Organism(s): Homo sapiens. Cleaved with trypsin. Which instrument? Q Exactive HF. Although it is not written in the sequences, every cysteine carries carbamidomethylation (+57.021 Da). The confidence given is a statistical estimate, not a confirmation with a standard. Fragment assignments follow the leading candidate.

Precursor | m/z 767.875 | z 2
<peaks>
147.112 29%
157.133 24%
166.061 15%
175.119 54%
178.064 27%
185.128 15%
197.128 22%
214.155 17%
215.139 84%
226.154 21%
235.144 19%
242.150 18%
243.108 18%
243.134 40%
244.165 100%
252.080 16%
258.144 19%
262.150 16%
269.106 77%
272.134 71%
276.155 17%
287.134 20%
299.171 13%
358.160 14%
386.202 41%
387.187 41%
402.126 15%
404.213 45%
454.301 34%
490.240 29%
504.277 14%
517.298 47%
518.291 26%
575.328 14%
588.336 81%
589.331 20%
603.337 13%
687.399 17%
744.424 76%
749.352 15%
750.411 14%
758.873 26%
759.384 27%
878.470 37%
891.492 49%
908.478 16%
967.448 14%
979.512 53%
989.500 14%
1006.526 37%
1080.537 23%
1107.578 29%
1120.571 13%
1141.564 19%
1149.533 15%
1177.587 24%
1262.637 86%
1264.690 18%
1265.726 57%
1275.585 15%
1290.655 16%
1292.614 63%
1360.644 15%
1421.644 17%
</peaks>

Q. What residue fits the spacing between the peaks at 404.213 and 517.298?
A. That is a gap of 113.085, so it matches leucine or isoleucine (L/I) (residue mass 113.084).

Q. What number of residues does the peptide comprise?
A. 14 residues long.

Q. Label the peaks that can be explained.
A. 147.112 y1 | 157.133 int. AI-CO | 185.128 int. AI | 214.155 int. IQ-CO | 215.139 a2 | 242.150 int. IQ | 243.134 b2 | 258.144 y2-H2O | 276.155 y2 | 358.160 b3 | 386.202 y3-H2O | 387.187 y3-NH3 | 402.126 int. DGND | 404.213 y3 | 517.298 y4 | 588.336 y5 | 687.399 y6 | 744.424 y7 | 758.873 precursor-H2O++ | 891.492 y8 | 989.500 y9-NH3 | 1006.526 y9 | 1120.571 y10 | 1177.587 y11 | 1275.585 y12-NH3 | 1292.614 y12 | 1421.644 y13

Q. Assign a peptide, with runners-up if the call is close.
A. IEDGNDFGVAIQEK
ID confidence: near certain, 99%

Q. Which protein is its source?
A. Proteasome activator complex subunit 2 (PSME2, Q9UL46), residues 132 to 145.